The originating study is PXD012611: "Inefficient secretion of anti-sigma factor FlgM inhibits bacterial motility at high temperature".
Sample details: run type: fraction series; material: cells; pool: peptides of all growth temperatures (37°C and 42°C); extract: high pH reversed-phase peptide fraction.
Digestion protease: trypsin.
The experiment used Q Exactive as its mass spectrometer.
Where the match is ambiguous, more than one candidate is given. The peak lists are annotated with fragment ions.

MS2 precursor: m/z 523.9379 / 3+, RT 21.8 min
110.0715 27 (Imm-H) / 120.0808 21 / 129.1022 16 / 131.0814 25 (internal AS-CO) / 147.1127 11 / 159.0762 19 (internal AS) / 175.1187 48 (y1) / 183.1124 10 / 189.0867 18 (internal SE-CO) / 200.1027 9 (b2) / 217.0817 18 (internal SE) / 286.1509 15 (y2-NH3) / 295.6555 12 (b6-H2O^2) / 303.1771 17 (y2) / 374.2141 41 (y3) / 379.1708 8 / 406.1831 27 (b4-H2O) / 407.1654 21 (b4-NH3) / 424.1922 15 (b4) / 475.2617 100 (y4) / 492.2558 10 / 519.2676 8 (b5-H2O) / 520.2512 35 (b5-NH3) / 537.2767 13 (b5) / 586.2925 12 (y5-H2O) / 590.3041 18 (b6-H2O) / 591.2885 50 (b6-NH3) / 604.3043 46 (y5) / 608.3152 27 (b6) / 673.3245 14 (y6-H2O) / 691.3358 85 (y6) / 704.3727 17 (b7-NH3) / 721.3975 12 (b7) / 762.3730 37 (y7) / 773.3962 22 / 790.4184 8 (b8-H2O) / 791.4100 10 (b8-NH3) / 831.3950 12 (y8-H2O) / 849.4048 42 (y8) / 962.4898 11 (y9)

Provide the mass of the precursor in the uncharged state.
Neutral mass: 1568.792 Da; formula: (m/z − 1.00728) × 3.

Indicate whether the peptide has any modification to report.
No, none.

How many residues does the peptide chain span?
Number of residues: 15.

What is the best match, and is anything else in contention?
1) QASHLALSASETAQR (confidence 0.99)